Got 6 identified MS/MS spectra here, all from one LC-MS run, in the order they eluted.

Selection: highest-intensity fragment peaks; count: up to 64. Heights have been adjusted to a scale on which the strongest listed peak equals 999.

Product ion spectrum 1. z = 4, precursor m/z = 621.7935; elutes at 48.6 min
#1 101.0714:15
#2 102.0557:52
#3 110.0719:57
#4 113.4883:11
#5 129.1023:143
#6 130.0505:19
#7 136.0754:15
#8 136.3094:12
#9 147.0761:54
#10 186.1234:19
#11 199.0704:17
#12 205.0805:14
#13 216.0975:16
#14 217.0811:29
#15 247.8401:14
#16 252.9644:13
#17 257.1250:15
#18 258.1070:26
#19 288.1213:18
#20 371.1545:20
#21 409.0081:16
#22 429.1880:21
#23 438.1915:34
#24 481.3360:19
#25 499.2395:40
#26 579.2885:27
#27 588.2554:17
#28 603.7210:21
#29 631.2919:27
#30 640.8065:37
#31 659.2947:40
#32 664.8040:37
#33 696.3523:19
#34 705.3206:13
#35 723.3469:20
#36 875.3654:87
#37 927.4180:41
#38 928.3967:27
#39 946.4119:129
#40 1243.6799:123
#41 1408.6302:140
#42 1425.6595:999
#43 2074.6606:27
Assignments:
147.0761  y1 +Q
927.4180  y8
664.8040  y12++
1425.6595  y13 +P
588.2554  b6
659.2947  b7 +A
875.3654  b9 +SE
438.1915  b9++
946.4119  b10 +A
130.0505  y1-NH3
257.1250  y2-H2O
258.1070  y2-NH3
723.3469  y6-H2O
1408.6302  y13-NH3
429.1880  b9-H2O++
928.3967  b10-H2O
186.1234  internal GK
199.0704  internal SE-H2O
216.0975  internal SQ
217.0811  internal SE
371.1545  internal PSEG
101.0714  Imm-Q
102.0557  Imm-E
110.0719  Imm-H
Candidate: GDGKTEASEALPSEGKGELEHSQQ
Est. probability: 0.90
Also possible: none
Neutral mass: 2483.145 Da
Order taken from the database: G1-E6, S8-E9, S13-K16, G17-Q23

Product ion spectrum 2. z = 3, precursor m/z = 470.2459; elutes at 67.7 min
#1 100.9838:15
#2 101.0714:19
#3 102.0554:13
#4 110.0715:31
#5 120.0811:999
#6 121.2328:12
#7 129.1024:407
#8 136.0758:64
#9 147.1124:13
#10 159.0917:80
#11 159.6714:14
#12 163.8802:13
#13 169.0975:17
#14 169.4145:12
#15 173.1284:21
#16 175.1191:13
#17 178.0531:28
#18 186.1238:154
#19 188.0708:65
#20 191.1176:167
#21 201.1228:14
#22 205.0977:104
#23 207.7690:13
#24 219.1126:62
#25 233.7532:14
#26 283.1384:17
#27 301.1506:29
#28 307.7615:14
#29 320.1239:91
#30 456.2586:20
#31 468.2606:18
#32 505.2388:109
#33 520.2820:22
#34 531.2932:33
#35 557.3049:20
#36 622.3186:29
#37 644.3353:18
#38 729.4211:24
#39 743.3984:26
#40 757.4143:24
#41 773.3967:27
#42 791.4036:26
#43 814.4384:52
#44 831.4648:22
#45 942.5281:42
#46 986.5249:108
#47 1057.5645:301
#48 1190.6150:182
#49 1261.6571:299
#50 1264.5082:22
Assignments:
205.0977  y1 +W
320.1239  y2 +D
505.2388  y4 +GK
531.2932  y9++
1190.6150  y10 +E
1261.6571  y11 +A
219.1126  b2 +FA
791.4036  b7
301.1506  y5-NH3++
622.3186  y11-H2O++
773.3967  b7-H2O
191.1176  a2
173.1284  internal VT-CO
186.1238  internal GK
201.1228  internal VT
456.2586  internal AERV
102.0554  Imm-E
120.0811  Imm-F
159.0917  Imm-W
Candidate: FAERVTSLGKDW
Est. probability: 0.99
Also possible: none
Neutral mass: 1407.716 Da
Order taken from the database: R4-S7, G9-K10

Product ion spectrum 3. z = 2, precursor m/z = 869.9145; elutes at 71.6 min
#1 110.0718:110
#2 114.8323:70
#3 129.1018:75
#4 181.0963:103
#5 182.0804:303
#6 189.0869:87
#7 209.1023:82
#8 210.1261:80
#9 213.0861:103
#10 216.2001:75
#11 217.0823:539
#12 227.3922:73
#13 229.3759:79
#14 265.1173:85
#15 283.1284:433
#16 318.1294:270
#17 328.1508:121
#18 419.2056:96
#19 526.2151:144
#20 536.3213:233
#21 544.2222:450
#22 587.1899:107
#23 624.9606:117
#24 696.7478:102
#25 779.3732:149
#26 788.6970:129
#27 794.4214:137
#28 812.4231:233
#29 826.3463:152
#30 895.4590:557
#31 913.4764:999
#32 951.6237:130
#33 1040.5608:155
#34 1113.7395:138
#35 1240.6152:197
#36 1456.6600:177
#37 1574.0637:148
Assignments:
182.0804  y1 +Y
283.1284  y2 +T
826.3463  y7
536.3213  b5
812.4231  b7 +EF
913.4764  b8 +T
1240.6152  b11 +PTE
779.3732  b14++ +TDT
265.1173  y2-H2O
794.4214  b7-H2O
895.4590  b8-H2O
189.0869  internal TD-CO
209.1023  internal AH
217.0823  internal TD
318.1294  internal TDT
328.1508  internal PTE
544.2222  internal PTETD
110.0718  Imm-H
Candidate: ILAHTEFTPTETDTY
Est. probability: 0.90
Also possible: none
Neutral mass: 1737.814 Da
Order taken from the database: I1-T5, E6-F7, P9-E11, T12-D13

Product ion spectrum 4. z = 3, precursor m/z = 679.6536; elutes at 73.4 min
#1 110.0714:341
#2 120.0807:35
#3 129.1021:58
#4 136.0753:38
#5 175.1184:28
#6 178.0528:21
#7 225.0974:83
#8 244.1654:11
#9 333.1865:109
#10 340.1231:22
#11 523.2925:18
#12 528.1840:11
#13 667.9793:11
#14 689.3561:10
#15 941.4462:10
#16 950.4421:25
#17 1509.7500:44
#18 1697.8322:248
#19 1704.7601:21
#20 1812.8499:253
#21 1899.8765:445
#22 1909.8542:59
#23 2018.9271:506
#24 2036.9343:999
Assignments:
175.1184  y1 +R
333.1865  y3 +SA
689.3561  y6 +LQD
523.2925  y9++ +LSR
1509.7500  y13
1697.8322  y15 +GM
1812.8499  y16 +D
1899.8765  y17 +S
950.4421  y17++
225.0974  b2 +HS
340.1231  b3 +D
528.1840  b5 +GM
1704.7601  b15
941.4462  y17-H2O++
2036.9343  parent
110.0714  Imm-H
120.0807  Imm-F
Candidate: HSDGMFTSELSRLQDSAR
Est. probability: 0.90
Also possible: none
Neutral mass: 2035.939 Da
Order taken from the database: G4-M5, F6-E9, L10-R12, L13-D15, S16-A17

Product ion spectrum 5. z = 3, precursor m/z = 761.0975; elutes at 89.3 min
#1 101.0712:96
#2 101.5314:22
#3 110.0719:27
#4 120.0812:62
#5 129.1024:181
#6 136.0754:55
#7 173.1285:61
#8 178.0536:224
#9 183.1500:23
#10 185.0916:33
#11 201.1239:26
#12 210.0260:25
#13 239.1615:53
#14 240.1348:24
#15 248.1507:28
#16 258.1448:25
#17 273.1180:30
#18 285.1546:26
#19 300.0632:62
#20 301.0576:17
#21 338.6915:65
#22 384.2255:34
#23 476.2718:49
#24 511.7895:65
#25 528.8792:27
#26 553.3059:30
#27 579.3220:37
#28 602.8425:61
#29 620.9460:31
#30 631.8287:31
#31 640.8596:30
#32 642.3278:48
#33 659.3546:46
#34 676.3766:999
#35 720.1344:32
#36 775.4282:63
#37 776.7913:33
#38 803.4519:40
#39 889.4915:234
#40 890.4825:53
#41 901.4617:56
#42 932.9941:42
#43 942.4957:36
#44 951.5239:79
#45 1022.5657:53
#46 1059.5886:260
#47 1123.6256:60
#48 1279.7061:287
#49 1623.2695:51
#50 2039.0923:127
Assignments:
579.3220  y5
676.3766  y6 +P
338.6915  y6++
889.4915  y8 +NV
1059.5886  y10 +GL
273.1180  b3 +SGQ
642.3278  b7
951.5239  b10 +PLV
476.2718  b10++
1022.5657  b11 +A
511.7895  b11++
1123.6256  b12 +T
1279.7061  b14 +VG
803.4519  b17++ +LNV
659.3546  y6-NH3
553.3059  b12-H2O++
602.8425  b13-H2O++
173.1285  internal TV-CO
201.1239  internal TV
240.1348  internal TVG-H2O
258.1448  internal TVG
285.1546  internal GLN
384.2255  internal VGLN
101.0712  Imm-Q
120.0812  Imm-F
Candidate: SGQAAARPLVATVGLNVPASVRF
Est. probability: 0.90
Also possible: none
Neutral mass: 2280.271 Da
Order taken from the database: S1-Q3, A4-R7, P8-V10, N16-V17, A19-F23

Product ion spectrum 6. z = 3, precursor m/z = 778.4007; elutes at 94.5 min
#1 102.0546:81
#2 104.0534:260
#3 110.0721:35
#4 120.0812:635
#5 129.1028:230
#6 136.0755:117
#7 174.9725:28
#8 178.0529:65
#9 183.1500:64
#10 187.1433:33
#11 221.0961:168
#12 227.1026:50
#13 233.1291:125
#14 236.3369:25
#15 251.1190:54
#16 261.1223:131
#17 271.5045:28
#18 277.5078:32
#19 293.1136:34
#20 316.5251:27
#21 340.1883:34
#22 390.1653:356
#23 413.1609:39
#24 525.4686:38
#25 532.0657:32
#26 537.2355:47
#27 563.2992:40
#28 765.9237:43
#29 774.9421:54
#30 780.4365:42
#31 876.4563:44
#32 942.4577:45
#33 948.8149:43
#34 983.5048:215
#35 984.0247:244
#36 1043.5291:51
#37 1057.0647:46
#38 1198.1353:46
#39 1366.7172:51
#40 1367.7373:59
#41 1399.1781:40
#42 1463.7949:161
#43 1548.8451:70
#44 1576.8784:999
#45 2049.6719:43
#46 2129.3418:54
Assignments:
221.0961  y2 +MA
1366.7172  b12
1463.7949  b13 +P
1576.8784  b14 +I
983.5048  b17++ +PYE
1057.0647  b18++ +F
780.4365  b14-NH3++
227.1026  internal EP
233.1291  internal PY-CO
261.1223  internal PY
293.1136  internal YE
340.1883  internal PEL
390.1653  internal PYE
537.2355  internal PYEF
102.0546  Imm-E
104.0534  Imm-M
120.0812  Imm-F
136.0755  Imm-Y
Candidate: VRTNGKEPELLEPIPYEFMA
Est. probability: 0.90
Also possible: none
Neutral mass: 2332.180 Da
Order taken from the database: V1-E12, P15-E17, M19-A20

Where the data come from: The sample was taken from Mus musculus. Peptidomics of mouse enteroendocrine cells (FACS-purified NeuroD1/YFP-positive cells), gastrointestinal tissue and primary intestinal culture supernatants to identify novel gut-derived peptides. Designs include regional comparison along the gut, basal versus forskolin/IBMX/glucose-stimulated secretion, and lean versus high fat diet-fed mice. Selected candidate peptides were then tested in vivo for effects on glucose tolerance. The peptides went into the measurement without being digested by a protease. Spectrometer: Q Exactive.